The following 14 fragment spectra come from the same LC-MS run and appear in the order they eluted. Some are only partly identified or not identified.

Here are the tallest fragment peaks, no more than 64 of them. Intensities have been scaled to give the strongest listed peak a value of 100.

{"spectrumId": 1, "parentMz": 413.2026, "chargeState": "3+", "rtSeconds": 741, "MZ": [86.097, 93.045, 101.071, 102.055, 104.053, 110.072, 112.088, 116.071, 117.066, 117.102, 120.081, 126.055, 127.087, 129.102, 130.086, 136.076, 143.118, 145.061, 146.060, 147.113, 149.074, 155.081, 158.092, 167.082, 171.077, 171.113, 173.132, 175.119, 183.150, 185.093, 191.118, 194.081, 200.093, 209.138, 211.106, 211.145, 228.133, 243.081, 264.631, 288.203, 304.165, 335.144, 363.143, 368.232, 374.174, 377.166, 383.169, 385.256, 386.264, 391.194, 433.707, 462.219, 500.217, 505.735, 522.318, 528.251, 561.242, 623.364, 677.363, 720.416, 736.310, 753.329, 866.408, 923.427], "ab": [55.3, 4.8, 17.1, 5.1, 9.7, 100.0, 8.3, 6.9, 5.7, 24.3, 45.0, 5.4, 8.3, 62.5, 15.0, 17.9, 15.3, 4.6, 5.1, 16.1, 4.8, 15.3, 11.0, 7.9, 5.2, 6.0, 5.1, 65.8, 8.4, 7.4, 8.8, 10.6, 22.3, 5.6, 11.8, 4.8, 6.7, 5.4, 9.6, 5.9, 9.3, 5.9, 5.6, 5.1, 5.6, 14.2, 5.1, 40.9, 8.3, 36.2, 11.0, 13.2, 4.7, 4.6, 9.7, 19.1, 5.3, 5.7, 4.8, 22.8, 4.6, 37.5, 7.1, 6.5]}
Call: VQSGLD[Dehydrated]AGHSER
Probability: 0.85
Also possible: none close
Modified residues: dehydration on D6 | Theoretical neutral mass: 1236.5847 Da | Matched intensity: 52% | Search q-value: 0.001 | Taxon: Mus musculus | Measured neutral mass: 1236.586 Da
Annotation: 110.072 immonium H, 175.119 y1, 86.097 immonium L/I, 753.329 y7, 391.194 y3, 528.251 y4, 101.071 immonium Q, 143.118 internal GL-CO, 377.166 y7++, 462.219 y9++, 211.106 b2-NH3, 158.092 y1-NH3, 433.707 y8++, 264.631 y4++, 304.165 y2, 112.088 immonium R-NH3, 866.408 y8, 228.133 b2, 923.427 y9, 171.113 internal GL, 117.066 internal SG-CO, 363.143 internal D[Dehydrated]AGH, 561.242 y11-NH3++, 102.055 immonium E, 505.735 y10++, 145.061 internal SG, 736.310 y7-NH3

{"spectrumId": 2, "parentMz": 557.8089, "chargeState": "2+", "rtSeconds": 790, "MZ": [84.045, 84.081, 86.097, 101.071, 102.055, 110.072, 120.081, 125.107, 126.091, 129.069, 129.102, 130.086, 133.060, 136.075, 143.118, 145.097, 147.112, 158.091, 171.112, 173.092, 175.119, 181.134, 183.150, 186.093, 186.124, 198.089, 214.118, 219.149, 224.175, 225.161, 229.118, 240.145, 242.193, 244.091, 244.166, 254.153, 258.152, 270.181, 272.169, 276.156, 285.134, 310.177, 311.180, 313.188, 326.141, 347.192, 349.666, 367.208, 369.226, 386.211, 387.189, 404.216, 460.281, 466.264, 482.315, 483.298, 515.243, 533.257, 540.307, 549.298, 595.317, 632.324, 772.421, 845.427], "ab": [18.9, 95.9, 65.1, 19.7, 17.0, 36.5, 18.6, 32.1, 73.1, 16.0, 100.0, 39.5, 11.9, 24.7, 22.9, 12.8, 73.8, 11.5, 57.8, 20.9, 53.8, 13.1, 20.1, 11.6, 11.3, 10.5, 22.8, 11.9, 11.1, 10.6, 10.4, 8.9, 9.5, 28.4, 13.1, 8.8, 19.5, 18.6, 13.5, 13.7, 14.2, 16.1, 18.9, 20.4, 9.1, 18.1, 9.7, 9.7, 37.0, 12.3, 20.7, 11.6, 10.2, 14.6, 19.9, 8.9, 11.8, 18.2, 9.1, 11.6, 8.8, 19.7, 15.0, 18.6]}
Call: [Acetyl]-KVNVVEQEK
Probability: 0.85
Also possible: none close
Modified residues: acetylation on the N-terminus | Theoretical neutral mass: 1113.6030 Da | Matched intensity: 44% | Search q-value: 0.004 | Measured neutral mass: 1113.603 Da
Annotation: 129.102 y1-H2O, 84.081 immonium K-NH3, 147.112 y1, 171.112 b1, 130.086 y1-NH3, 143.118 a1, 387.189 y3-NH3, 313.188 internal VNV, 101.071 immonium Q, 632.324 y5, 84.045 immonium E-H2O, 270.181 b2, 845.427 y7, 533.257 y4, 102.055 immonium E, 466.264 b4-NH3, 276.156 y2, 515.243 y4-H2O, 404.216 y3, 549.298 p-NH3++, 483.298 b4

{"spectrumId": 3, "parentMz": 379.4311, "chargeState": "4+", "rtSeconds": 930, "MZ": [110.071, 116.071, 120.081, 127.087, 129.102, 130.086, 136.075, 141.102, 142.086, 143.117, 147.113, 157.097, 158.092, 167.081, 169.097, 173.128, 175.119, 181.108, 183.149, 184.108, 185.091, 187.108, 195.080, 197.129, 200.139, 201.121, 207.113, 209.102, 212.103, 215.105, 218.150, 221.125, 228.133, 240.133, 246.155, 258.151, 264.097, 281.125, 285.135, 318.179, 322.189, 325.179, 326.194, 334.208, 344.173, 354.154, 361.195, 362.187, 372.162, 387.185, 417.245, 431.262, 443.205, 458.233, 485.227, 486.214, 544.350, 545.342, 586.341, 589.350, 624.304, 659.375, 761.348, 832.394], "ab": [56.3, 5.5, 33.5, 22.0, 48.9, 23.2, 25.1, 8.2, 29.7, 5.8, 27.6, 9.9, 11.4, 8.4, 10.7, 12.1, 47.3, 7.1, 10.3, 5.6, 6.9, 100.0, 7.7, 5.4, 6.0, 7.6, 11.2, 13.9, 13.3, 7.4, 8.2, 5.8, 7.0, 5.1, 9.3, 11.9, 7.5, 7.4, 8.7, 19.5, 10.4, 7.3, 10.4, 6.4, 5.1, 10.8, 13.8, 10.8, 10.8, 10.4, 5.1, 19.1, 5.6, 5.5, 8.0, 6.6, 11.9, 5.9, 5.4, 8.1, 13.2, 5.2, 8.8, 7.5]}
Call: DVPSFHAHGYQEK
Probability: 0.90
Also possible: none close
Modified residues: none | Theoretical neutral mass: 1513.6950 Da | Matched intensity: 42% | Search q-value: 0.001 | Taxon: Mus musculus | Measured neutral mass: 1513.695 Da | Peptide ends: one end was not made by the enzyme
Annotation: 187.108 a2, 110.071 immonium H, 129.102 y1-H2O, 120.081 immonium F, 147.113 y1, 136.075 immonium Y, 130.086 y1-NH3, 624.304 y5, 387.185 y3-NH3, 761.348 y6, 485.227 y8++, 832.394 y7, 215.105 b2, 443.205 internal SFHA

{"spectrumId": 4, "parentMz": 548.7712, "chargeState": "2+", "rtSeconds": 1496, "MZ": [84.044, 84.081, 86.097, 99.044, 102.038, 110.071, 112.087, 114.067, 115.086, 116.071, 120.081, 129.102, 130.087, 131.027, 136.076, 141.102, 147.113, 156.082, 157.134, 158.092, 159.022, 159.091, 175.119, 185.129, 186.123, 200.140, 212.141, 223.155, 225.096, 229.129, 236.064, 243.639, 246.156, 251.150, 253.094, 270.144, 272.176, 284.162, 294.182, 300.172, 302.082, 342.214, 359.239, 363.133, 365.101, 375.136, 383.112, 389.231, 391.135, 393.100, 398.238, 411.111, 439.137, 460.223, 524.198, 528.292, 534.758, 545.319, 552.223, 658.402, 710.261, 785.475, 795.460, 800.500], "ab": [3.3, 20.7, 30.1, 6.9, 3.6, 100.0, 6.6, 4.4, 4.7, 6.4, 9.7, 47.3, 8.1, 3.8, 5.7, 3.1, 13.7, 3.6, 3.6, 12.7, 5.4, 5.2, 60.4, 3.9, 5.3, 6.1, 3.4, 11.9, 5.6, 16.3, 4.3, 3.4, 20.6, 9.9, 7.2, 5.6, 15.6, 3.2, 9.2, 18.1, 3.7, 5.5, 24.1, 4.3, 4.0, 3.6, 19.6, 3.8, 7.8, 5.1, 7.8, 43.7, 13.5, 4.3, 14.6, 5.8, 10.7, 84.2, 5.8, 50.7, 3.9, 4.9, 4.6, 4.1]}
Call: M[Oxidation]GD[Dehydrated]HLWIAR
Probability: 0.90
Also possible: none close
Modified residues: oxidation on M1 and dehydration on D3 | Theoretical neutral mass: 1095.5284 Da | Matched intensity: 61% | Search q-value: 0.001 | Taxon: Mus musculus | Measured neutral mass: 1095.528 Da
Annotation: 110.071 immonium H, 545.319 y4, 175.119 y1, 658.402 y5, 86.097 immonium L/I, 359.239 y3, 246.156 y2, 300.172 internal LW, 229.129 y2-NH3, 272.176 internal LW-CO, 439.137 b4, 158.092 y1-NH3, 223.155 internal HL-CO, 251.150 internal HL, 398.238 y6++, 112.087 immonium R-NH3, 528.292 y4-NH3, 552.223 b5, 342.214 y3-NH3, 159.091 immonium W, 795.460 y6, 185.129 internal IA, 302.082 b3, 157.134 internal IA-CO

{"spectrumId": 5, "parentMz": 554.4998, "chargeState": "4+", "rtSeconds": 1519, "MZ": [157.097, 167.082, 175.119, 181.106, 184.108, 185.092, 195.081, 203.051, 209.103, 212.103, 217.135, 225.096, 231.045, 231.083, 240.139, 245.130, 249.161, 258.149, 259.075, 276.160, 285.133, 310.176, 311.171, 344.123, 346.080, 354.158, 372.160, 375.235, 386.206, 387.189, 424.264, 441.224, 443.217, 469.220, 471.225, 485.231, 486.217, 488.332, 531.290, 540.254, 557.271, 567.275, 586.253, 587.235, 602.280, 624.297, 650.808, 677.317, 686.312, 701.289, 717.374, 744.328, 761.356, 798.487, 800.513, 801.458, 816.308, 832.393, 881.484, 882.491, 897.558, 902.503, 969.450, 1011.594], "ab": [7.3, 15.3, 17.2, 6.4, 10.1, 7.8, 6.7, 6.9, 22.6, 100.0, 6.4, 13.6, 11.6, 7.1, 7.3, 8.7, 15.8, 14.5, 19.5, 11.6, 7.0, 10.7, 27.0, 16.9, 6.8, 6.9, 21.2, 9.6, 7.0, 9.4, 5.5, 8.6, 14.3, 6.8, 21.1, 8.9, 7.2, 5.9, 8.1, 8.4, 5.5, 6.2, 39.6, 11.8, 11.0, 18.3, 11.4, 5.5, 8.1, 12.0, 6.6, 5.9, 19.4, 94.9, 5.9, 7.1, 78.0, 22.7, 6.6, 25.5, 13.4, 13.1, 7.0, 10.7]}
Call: M[Oxidation]E[Dehydrated]IVDDDVPSFHAHGYQEK
Probability: 0.85
Also possible: none close
Modified residues: oxidation on M1 and dehydration on E2 | Theoretical neutral mass: 2213.9688 Da | Matched intensity: 39% | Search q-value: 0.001 | Taxon: Mus musculus | Measured neutral mass: 2213.970 Da
Annotation: 816.308 b7, 586.253 b5, 832.393 y7, 372.160 b3, 471.225 b4, 259.075 b2, 761.356 y6, 624.297 y5, 258.149 y2-H2O, 443.217 internal IVDD, 701.289 b6, 276.160 y2, 650.808 y11++, 602.280 y10++, 387.189 y3-NH3, 485.231 y8++, 540.254 internal PSFHA, 231.083 a2, 386.206 y3-H2O, 969.450 y8, 469.220 internal PSFH, 567.275 y4, 744.328 y6-NH3, 677.317 internal PSFHAH

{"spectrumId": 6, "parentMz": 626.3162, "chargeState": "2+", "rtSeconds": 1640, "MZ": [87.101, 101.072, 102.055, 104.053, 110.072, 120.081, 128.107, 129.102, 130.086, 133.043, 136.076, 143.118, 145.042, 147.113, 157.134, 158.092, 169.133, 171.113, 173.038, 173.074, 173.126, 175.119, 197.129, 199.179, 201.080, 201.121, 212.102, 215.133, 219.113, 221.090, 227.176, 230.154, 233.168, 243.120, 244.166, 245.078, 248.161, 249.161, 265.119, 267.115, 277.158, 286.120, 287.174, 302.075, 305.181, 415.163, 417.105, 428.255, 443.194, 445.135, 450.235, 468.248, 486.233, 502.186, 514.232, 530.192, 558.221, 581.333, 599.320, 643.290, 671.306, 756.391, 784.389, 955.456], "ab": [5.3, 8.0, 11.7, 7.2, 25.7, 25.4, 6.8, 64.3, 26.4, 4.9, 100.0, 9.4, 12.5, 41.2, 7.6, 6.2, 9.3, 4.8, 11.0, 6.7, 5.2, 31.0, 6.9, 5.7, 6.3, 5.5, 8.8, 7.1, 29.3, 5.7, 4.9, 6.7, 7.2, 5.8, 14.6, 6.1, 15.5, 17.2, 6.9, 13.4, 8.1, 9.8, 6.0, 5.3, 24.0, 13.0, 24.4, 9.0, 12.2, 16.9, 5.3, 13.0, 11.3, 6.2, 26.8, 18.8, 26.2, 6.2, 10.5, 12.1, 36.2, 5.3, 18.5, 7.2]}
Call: M[Oxidation]AED[Dehydrated]LILYGTK
Probability: 0.60
Also possible: M[Oxidation]AE[Dehydrated]DLILYGTK, probability 0.30
Localization is not certain.
Taxon: Mus musculus | Measured neutral mass: 1250.618 Da
Annotation, taking the likeliest candidate: 136.076 immonium Y, 129.102 y1-H2O, 147.113 y1, 671.306 b6, 130.086 y1-NH3, 558.221 b5, 305.181 y3, 784.389 b7, 445.135 b4, 248.161 y2, 468.248 y4, 102.055 immonium E, 104.053 immonium M, 581.333 y5, 287.174 y3-H2O, 450.235 y4-H2O, 756.391 a7

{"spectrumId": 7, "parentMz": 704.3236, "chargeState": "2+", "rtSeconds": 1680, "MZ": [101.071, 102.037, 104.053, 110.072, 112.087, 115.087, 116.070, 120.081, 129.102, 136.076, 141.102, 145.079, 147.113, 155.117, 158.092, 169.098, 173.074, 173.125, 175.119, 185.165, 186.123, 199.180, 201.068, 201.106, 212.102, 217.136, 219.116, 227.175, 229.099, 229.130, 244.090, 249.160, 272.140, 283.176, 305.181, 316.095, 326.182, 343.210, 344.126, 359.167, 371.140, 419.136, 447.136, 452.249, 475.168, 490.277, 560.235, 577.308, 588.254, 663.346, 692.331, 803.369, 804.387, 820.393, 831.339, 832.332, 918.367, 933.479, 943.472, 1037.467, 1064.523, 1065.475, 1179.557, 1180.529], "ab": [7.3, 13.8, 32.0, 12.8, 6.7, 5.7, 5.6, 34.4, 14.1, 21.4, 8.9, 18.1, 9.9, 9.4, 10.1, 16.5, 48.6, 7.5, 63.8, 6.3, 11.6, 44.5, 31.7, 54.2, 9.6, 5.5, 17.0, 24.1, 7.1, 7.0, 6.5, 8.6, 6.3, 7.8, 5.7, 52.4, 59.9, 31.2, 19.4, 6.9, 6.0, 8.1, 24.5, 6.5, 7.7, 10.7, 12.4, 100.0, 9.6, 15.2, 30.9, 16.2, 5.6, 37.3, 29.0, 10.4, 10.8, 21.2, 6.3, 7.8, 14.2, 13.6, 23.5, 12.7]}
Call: no reliable match
Measured neutral mass: 1406.633 Da

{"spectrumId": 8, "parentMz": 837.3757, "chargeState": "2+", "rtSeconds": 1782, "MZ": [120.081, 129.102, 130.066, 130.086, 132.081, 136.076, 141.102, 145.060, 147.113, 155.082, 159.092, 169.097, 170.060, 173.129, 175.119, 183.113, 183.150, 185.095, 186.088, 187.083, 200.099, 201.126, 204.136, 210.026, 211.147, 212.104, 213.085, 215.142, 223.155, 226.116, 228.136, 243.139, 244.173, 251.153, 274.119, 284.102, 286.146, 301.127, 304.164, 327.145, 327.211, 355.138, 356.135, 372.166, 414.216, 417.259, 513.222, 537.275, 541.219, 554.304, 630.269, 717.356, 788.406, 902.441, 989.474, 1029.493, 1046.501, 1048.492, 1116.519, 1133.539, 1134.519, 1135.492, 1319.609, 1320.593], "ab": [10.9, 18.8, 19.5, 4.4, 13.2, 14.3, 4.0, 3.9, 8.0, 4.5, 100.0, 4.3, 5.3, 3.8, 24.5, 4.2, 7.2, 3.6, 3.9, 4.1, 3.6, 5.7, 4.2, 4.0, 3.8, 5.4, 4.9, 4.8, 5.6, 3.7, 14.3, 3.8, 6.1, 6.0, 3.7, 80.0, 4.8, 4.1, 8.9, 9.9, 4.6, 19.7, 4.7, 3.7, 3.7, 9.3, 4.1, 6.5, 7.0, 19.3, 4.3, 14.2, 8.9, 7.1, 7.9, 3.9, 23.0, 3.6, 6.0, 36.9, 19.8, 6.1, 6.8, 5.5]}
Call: WD[Dehydrated]AWSGSNAYHIER
Probability: 0.90
Also possible: none close
Modified residues: dehydration on D2 | Theoretical neutral mass: 1672.7383 Da | Matched intensity: 65% | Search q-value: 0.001 | Taxon: Mus musculus | Measured neutral mass: 1672.737 Da
Annotation: 159.092 immonium W, 284.102 b2, 1133.539 y10, 175.119 y1, 1046.501 y9, 355.138 b3, 554.304 y4, 136.076 immonium Y, 717.356 y5, 327.145 a3, 304.164 y2, 788.406 y6, 989.474 y8, 902.441 y7, 541.219 b4, 1319.609 y11, 537.275 y4-NH3, 251.153 internal HI, 1116.519 y10-NH3, 223.155 internal HI-CO, 286.146 y2-H2O, 513.222 a4, 301.127 internal YH, 186.088 internal NA, 145.060 internal SG, 372.166 internal AYH, 414.216 internal YHI, 274.119 internal WS

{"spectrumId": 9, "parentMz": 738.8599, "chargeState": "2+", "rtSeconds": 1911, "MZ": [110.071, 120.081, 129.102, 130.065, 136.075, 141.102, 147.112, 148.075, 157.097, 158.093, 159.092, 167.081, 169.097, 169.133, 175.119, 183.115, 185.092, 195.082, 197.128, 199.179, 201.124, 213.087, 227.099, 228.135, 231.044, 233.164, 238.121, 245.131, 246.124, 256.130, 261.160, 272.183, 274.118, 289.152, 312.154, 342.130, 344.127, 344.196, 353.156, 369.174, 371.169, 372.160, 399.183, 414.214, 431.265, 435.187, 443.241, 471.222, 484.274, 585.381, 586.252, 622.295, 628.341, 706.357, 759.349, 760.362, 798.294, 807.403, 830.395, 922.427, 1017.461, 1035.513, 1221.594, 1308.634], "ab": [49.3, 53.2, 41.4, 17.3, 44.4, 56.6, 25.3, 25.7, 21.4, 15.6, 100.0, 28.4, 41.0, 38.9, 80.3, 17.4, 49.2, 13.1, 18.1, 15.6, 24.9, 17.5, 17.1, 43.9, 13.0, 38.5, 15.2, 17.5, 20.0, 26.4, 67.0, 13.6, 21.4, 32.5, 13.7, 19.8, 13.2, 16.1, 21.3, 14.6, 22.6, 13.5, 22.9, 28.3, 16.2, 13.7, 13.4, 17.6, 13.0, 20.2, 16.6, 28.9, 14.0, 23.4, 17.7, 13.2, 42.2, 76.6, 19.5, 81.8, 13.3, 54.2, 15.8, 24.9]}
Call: APSWIDTGLSE[Methyl]MR
Probability: 0.85
Also possible: none close
Modified residues: methylation on E11 | Theoretical neutral mass: 1475.7079 Da | Matched intensity: 37% | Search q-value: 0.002 | Taxon: Mus musculus | Measured neutral mass: 1475.705 Da
Annotation: 159.092 immonium W, 922.427 y8, 175.119 y1, 807.403 y7, 141.102 a2, 1035.513 y9, 228.135 a3, 169.097 b2, 256.130 b3, 1308.634 y11, 706.357 y6, 371.169 internal PSW, 1221.594 y10, 158.093 y1-NH3, 238.121 b3-H2O

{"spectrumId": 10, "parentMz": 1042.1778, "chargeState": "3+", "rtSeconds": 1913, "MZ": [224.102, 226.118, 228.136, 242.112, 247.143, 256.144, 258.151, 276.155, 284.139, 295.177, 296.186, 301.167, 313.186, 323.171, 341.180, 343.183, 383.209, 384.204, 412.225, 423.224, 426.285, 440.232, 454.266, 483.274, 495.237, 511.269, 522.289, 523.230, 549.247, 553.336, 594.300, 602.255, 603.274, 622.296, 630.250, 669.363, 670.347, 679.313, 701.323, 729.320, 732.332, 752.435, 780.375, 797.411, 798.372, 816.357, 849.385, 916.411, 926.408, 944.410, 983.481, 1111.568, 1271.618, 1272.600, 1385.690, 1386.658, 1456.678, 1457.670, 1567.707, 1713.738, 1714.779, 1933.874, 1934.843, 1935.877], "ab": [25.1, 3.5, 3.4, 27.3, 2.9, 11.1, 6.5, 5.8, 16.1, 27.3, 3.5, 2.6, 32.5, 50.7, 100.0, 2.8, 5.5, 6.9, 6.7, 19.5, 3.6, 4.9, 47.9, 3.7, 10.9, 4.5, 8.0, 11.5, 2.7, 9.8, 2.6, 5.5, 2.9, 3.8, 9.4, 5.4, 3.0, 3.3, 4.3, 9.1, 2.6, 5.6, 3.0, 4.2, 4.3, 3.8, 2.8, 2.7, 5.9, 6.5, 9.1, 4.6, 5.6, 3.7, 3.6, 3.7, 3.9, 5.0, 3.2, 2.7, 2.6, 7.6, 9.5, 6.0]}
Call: [Delta:H(2)C(2)]-AGSVLVQAGPWVGYEQANC[Carbamidomethyl]KGEQFVFEK
Probability: 0.90
Also possible: none close
Modified residues: an acetaldehyde adduct on the N-terminus and carbamidomethylation on C19 | Theoretical neutral mass: 3123.5124 Da | Matched intensity: 68% | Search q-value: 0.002 | Taxon: Mus musculus | Measured neutral mass: 3123.512 Da
Annotation: 341.180 b4, 323.171 b4-H2O, 454.266 b5, 313.186 a4, 242.112 b3, 224.102 b3-H2O, 423.224 y3, 284.139 internal PW, 256.144 internal PW-CO, 553.336 b6, 983.481 y8, 522.289 y4, 1933.874 y16, 276.155 y2, 1271.618 y10, 752.435 b8, 383.209 internal PWV, 669.363 y5, 1457.670 y12 iso1, 440.232 internal GPWV, 1111.568 y9, 797.411 y6, 1456.678 y12, 226.118 internal AGP, 1567.707 y13-NH3, 247.143 internal FV, 732.332 internal PWVGYE

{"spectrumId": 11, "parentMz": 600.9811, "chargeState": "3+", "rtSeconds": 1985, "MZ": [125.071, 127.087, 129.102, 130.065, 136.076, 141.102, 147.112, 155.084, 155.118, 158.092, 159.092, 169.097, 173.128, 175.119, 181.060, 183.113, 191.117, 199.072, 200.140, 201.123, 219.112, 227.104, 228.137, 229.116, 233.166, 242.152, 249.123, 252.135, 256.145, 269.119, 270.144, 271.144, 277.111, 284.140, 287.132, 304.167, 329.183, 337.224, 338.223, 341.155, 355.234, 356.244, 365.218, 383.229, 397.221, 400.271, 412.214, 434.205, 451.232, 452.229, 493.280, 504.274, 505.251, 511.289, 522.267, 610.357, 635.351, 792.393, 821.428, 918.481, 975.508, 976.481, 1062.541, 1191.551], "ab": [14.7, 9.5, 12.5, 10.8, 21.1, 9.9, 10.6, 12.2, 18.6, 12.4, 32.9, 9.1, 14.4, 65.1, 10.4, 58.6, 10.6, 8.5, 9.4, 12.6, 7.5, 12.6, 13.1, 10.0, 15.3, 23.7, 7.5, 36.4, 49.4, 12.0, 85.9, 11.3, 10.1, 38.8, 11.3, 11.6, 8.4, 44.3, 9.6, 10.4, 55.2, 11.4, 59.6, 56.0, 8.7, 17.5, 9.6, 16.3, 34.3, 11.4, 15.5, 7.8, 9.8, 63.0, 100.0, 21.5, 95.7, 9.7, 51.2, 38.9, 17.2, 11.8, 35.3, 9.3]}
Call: [Delta:H(2)C(2)]-VGSIQVESGPWLAFER
Probability: 0.90
Also possible: none close
Modified residues: an acetaldehyde adduct on the N-terminus | Theoretical neutral mass: 1799.9206 Da | Matched intensity: 75% | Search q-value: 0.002 | Taxon: Mus musculus | Measured neutral mass: 1799.921 Da
Annotation: 522.267 y4, 635.351 y5, 270.144 b3, 175.119 y1, 511.289 b5, 365.218 b4-H2O, 183.113 b2, 383.229 b4, 355.234 a4, 821.428 y6, 256.145 internal PW-CO, 918.481 y7, 284.140 internal PW, 252.135 b3-H2O, 1062.541 y9, 451.232 y3, 159.092 immonium W, 242.152 a3, 610.357 b6, 155.118 a2, 975.508 y8, 434.205 y3-NH3, 493.280 b5-H2O, 173.128 internal SI-CO, 201.123 internal SI, 158.092 y1-NH3, 304.167 y2, 287.132 y2-NH3, 191.117 internal AF-CO, 229.116 internal VE, 397.221 internal PWL, 329.183 internal SIQ, 219.112 internal AF

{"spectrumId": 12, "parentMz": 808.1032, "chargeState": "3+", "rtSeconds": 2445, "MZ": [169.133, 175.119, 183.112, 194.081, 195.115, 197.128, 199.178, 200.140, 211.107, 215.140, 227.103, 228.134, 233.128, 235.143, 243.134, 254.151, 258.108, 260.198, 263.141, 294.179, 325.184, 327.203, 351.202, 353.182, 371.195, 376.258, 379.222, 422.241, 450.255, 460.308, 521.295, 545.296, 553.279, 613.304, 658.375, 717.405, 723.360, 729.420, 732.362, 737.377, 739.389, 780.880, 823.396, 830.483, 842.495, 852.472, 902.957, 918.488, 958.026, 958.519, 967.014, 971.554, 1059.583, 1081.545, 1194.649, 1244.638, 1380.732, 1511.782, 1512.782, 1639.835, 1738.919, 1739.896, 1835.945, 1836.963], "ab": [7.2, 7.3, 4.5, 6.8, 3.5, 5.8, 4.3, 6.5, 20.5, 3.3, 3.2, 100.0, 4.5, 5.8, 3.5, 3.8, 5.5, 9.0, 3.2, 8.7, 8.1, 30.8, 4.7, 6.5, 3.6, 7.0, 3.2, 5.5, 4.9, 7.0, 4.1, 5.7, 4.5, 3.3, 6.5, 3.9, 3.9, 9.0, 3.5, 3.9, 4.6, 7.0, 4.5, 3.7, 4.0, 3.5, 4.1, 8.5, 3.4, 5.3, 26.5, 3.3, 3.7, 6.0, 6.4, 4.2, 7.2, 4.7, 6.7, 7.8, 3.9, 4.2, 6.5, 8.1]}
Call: VQVYPPVGAMSVLTQLQESLLK and a sodium ion in place of a proton (+21.982 Da), position not fixed by the fragments
Probability: 0.90
Also possible: none close
Taxon: Mus musculus | Measured neutral mass: 2421.288 Da
Annotation: 228.134 b2, 327.203 b3, 967.014 y18++, 211.107 b2-NH3, 260.198 y2, 294.179 internal PPV, 918.488 y17++, 1836.963 y17 iso1, 325.184 internal PVGA, 1639.835 y15, 169.133 internal PV-CO, 460.308 y4, 1512.782 y13 iso1, 200.140 a2, 1835.945 y17, 1194.649 y10, 197.128 internal PV, 958.519 y18-NH3++, 1511.782 y13, 351.202 internal PPVG, 739.389 y6, 553.279 internal PPVGAM, 1738.919 y16, 852.472 y7, 958.026 y18-H2O++

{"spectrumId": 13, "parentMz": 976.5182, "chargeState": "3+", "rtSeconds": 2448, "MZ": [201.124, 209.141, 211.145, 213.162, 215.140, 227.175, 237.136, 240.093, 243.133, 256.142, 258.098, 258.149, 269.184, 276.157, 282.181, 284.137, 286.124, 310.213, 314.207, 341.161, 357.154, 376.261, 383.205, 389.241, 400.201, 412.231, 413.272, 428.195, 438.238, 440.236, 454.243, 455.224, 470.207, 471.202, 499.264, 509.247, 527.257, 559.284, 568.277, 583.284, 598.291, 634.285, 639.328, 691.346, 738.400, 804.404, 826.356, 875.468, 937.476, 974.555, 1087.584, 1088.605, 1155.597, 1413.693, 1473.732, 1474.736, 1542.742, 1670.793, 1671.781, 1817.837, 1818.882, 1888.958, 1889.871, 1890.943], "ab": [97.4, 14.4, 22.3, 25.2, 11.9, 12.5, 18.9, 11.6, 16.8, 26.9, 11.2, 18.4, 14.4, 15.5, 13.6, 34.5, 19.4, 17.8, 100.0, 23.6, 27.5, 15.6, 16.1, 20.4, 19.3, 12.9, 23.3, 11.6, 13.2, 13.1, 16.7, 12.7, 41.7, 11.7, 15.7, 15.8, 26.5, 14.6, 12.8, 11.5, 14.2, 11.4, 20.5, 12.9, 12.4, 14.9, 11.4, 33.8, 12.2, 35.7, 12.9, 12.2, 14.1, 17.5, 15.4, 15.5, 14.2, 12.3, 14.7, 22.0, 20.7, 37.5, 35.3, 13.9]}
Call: SLIVVSGPWVAFEQSAFRGEMFVLEK via the M+1 peak
Probability: 0.60
Also possible: none close
Measured neutral mass: 2926.533 Da (M+1 peak)
Annotation: 314.207 b3, 201.124 b2, 1888.958 y16, 341.161 internal GPW, 413.272 b4, 389.241 y3, 258.149 y2-H2O, 1413.693 y12, 454.243 internal PWVA, 383.205 internal PWV, 276.157 y2, 1670.793 y14, 428.195 internal SGPW

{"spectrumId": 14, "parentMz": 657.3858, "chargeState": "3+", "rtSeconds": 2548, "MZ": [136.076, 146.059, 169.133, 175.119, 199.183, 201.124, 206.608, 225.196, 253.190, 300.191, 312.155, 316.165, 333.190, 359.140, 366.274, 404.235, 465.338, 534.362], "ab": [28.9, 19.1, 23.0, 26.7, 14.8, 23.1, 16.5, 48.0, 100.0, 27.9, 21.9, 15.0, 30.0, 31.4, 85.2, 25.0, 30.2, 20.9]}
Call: [Delta:H(2)C(2)]-LLIVSNPVDILTYVAWK
Probability: 0.40
Also possible: none close
Measured neutral mass: 1969.136 Da
Annotation: 253.190 b2, 366.274 b3, 225.196 a2, 465.338 b4, 333.190 y2, 136.076 immonium Y, 300.191 internal IVS, 404.235 y3, 312.155 internal PVD, 534.362 b5-H2O, 316.165 y2-NH3

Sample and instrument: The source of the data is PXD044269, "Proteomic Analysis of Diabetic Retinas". Organism of origin: Mus musculus. The study asks how diabetes changes the retinal proteome and O-glycoproteome in mice. Retinas from streptozotocin-induced diabetic and vehicle-treated control mice were taken 12 weeks after injection and analysed by global GeLC-MS/MS proteomics, with a separate O-glycan enriched workflow. Sample details: strain: C57BL/6J; material: retina; extract: global proteome (no glycan enrichment). Cleavage enzyme: trypsin. Fragment spectra were generated by HCD and measured on LTQ Orbitrap Velos.